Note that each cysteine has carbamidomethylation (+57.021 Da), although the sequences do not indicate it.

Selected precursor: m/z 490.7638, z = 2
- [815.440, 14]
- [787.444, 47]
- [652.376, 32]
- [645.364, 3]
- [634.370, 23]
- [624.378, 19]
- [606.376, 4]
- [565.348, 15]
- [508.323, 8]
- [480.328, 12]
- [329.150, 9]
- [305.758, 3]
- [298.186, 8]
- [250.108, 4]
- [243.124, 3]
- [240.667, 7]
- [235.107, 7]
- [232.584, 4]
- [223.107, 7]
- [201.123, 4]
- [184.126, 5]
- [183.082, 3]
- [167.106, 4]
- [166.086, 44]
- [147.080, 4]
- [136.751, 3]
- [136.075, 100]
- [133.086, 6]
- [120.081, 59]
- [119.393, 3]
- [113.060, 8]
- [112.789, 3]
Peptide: [+27.9949]-RLPIGSYF
Est. probability: 75%
Precursor neutral mass: 979.513 Da
Ion assignments: 166.09 is y1+; 329.15 is y2+; 298.19 is b2+; 508.32 is b4+; 565.35 is b5+; 652.38 is b6+; 815.44 is b7+; 634.37 is b6-H2O+; 480.33 is a4+; 624.38 is a6+; 787.44 is a7+; 120.08 is F immonium; 136.08 is Y immonium

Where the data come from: Sample organism: Homo sapiens. Conditions of this sample: material: intervertebral disc; clinical group: degenerative disc disease. Digestion enzyme: trypsin. The peptide ions were fragmented by HCD; the mass spectrometer was Q Exactive HF.